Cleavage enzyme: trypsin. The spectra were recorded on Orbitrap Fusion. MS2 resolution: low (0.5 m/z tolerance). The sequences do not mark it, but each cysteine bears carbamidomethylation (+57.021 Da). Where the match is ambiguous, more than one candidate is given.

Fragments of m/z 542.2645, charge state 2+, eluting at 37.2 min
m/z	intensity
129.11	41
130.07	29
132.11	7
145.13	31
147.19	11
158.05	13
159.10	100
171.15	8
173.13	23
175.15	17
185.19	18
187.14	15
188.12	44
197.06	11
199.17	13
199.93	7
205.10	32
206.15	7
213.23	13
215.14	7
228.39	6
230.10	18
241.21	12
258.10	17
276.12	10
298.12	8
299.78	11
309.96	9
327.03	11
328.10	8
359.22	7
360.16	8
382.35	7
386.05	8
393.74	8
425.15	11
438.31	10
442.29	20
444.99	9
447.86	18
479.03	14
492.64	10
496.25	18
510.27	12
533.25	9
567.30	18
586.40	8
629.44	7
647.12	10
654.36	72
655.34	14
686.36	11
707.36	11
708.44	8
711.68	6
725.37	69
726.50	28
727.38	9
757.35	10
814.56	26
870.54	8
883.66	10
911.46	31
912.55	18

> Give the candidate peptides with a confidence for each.
TAWASAASYR
Conf.: 99%
Competing matches: nothing close

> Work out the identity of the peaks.
ion	m/z
a2	145.13
immonium W	159.10
b2	173.13
y1	175.15
b3	359.22
y3	425.15
y4	496.25
p-H2O++	533.25
y5	567.30
y6	654.36
y6 isotope	655.34
y7-H2O	707.36
y7	725.37
y7 isotope	726.50
y8	911.46
y8 isotope	912.55

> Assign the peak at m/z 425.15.
m/z 425.15 corresponds to y3, i.e. the last 3 residues (SYR), charge 1+.